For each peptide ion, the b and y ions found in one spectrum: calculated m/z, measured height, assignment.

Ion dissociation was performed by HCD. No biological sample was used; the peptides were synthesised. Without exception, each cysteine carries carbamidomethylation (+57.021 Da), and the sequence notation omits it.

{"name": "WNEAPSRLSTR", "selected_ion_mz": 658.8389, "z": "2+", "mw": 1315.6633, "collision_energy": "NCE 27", "msms": [[175.1190, 239, "y1"], [276.1666, 31, "y2"], [301.1295, 138, "b2"], [363.1987, 26, "y3"], [408.7379, 70, "y7(2+)"], [430.1721, 127, "b3"], [444.2565, 999, "y8(2+)"], [501.2092, 75, "b4"], [508.7778, 77, "y9(2+)"], [565.7993, 60, "y10(2+)"], [816.4686, 51, "y7"], [841.3951, 48, "b7"], [887.5057, 14, "y8"], [1016.5483, 29, "y9"], [1041.5112, 25, "b9"], [1142.5588, 117, "b10"]]}

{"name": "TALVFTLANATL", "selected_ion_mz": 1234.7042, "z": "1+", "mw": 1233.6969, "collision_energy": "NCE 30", "msms": [[173.0921, 190, "b2"], [233.1496, 44, "y2"], [286.1761, 999, "b3"], [304.1867, 12, "y3"], [385.2445, 602, "b4"], [418.2296, 33, "y4"], [489.2667, 68, "y5"], [532.3130, 348, "b5"], [602.3508, 47, "y6"], [633.3607, 337, "b6"], [703.3985, 39, "y7"], [746.4447, 167, "b7"], [817.4818, 162, "b8"], [931.5247, 62, "b9"], [1002.5618, 440, "b10"]]}

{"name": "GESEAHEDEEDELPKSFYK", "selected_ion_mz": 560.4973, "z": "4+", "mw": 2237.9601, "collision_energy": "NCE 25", "msms": [[147.1128, 17, "y1"], [187.0713, 198, "b2"], [274.1034, 10, "b3"], [310.1761, 6, "y2"], [385.2158, 40, "y6(2+)"], [441.7578, 22, "y7(2+)"], [457.2445, 2, "y3"], [506.2791, 31, "y8(2+)"], [544.2766, 7, "y4"], [563.7926, 19, "y9(2+)"], [589.2687, 36, "y14(3+)"], [612.9478, 94, "y15(3+)"], [628.3139, 16, "y10(2+)"], [655.9619, 50, "y16(3+)"], [672.3715, 7, "y5"], [684.9726, 999, "y17(3+)"], [692.8352, 10, "y11(2+)"], [727.9868, 6, "y18(3+)"], [750.3486, 12, "y12(2+)"], [769.4243, 46, "y6"], [814.8699, 19, "y13(2+)"], [882.5084, 4, "y7"], [883.3994, 11, "y14(2+)"], [918.9180, 6, "y15(2+)"]]}

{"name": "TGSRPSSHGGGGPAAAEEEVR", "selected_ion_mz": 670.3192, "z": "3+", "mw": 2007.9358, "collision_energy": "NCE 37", "msms": [[159.0764, 102, "b2"], [175.1190, 708, "y1"], [274.1874, 330, "y2"], [402.2096, 142, "b4"], [403.2299, 109, "y3"], [405.6963, 173, "b8(2+)"], [434.2070, 349, "b9(2+)"], [462.7177, 186, "b10(2+)"], [486.2433, 92, "y9(2+)"], [491.2285, 248, "b11(2+)"], [519.7392, 999, "b12(2+)"], [532.2725, 191, "y4"], [568.2656, 175, "b13(2+)"], [586.2944, 57, "b6"], [603.7842, 353, "b14(2+)"], [639.3027, 117, "b15(2+)"], [661.3151, 250, "y5"], [668.8157, 69, "y14(2+)"], [673.3264, 373, "b7"], [732.3522, 592, "y6"], [803.3893, 551, "y7"], [874.4265, 279, "y8"], [971.4792, 325, "y9"], [1028.5007, 149, "y10"], [1038.4712, 207, "b12"], [1085.5222, 157, "y11"], [1142.5437, 160, "y12"], [1199.5651, 296, "y13"]]}

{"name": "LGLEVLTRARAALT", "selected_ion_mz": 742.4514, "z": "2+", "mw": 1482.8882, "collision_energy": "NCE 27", "msms": [[120.0655, 48, "y1"], [171.1128, 52, "b2"], [233.1496, 98, "y2"], [284.1969, 113, "b3"], [413.2395, 200, "b4"], [486.8011, 48, "y9(2+)"], [512.3079, 137, "b5"], [531.3250, 29, "y5"], [536.3353, 676, "y10(2+)"], [555.3431, 362, "b10(2+)"], [590.8617, 86, "b11(2+)"], [600.8566, 34, "y11(2+)"], [602.3621, 152, "y6"], [625.3920, 58, "b6"], [626.3802, 175, "b12(2+)"], [657.3986, 46, "y12(2+)"], [682.9222, 999, "b13(2+)"], [685.9094, 62, "y13(2+)"], [882.5407, 47, "b8"]]}

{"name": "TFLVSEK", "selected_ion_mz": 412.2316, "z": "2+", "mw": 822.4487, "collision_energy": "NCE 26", "msms": [[147.1128, 68, "y1"], [249.1234, 289, "b2"], [361.7078, 43, "y6(2+)"], [362.2074, 56, "b3"], [363.1874, 181, "y3"], [462.2558, 255, "y4"], [575.3399, 999, "y5"], [722.4083, 133, "y6"]]}

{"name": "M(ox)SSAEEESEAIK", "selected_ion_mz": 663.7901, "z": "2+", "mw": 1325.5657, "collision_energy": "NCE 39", "msms": [[147.1128, 557, "y1"], [235.0747, 999, "b2"], [260.1969, 324, "y2"], [322.1067, 122, "b3"], [331.2340, 432, "y3"], [393.1439, 49, "b4"], [460.2766, 174, "y4"], [522.1865, 37, "b5"], [547.3086, 452, "y5"], [651.2290, 22, "b6"], [676.3512, 328, "y6"], [780.2716, 13, "b7"], [805.3938, 396, "y7"], [934.4364, 347, "y8"], [1005.4735, 270, "y9"], [1092.5055, 234, "y10"], [1179.5376, 95, "y11"]]}

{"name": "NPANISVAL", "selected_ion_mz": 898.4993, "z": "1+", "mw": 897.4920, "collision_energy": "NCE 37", "msms": [[212.1030, 635, "b2"], [283.1401, 999, "b3"], [397.1830, 573, "b4"], [510.2671, 107, "b5"], [767.4046, 45, "b8"]]}

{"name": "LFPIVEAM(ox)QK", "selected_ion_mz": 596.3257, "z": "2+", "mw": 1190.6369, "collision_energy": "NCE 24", "msms": [[147.1128, 1, "y1"], [261.1598, 74, "b2"], [275.1714, 1, "y2"], [358.2125, 9, "b3"], [422.2068, 7, "y3"], [466.2495, 999, "y8(2+)"], [471.2966, 6, "b4"], [493.2439, 15, "y4"], [539.7837, 38, "y9(2+)"], [570.3650, 5, "b5"], [622.2865, 34, "y5"], [699.4076, 3, "b6"], [721.3549, 105, "y6"], [770.4447, 3, "b7"], [834.4390, 23, "y7"], [931.4918, 219, "y8"]]}

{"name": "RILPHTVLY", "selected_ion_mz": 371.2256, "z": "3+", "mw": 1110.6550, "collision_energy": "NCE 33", "msms": [[182.0812, 918, "y1"], [270.1924, 262, "b2"], [309.1977, 999, "b5(2+)"], [359.7216, 578, "b6(2+)"], [383.2765, 452, "b3"], [480.3293, 429, "b4"], [617.3882, 248, "b5"]]}

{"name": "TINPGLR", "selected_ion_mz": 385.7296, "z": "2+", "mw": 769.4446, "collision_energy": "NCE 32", "msms": [[175.1190, 159, "y1"], [215.1390, 173, "b2"], [221.6423, 77, "y4(2+)"], [329.1819, 8, "b3"], [345.2245, 65, "y3"], [442.2773, 651, "y4"], [556.3202, 999, "y5"], [669.4042, 35, "y6"]]}

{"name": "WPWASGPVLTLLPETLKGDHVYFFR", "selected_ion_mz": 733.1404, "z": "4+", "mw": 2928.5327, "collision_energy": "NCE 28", "msms": [[175.1190, 9, "y1"], [284.1393, 10, "b2"], [469.2558, 10, "y3"], [536.9438, 152, "y13(3+)"], [574.6385, 52, "y14(3+)"], [632.3191, 34, "y4"], [641.3406, 12, "y10(2+)"], [646.0157, 34, "y16(3+)"], [685.3093, 36, "b6"], [691.8644, 40, "y11(2+)"], [756.3857, 21, "y12(2+)"], [768.0913, 15, "y20(3+)"], [804.9121, 999, "y13(2+)"], [820.7811, 13, "y22(3+)"], [821.1020, 19, "b22(3+)"], [861.4541, 167, "y14(2+)"], [868.4464, 18, "y6"], [881.4304, 119, "b8"], [917.9962, 90, "y15(2+)"], [968.5200, 132, "y16(2+)"], [994.5145, 57, "b9"], [1025.0620, 30, "y17(2+)"], [1040.4949, 42, "y8"], [1095.5621, 64, "b10"], [1168.5898, 13, "y9"], [1208.6462, 61, "b11"], [1321.7303, 15, "b12"]]}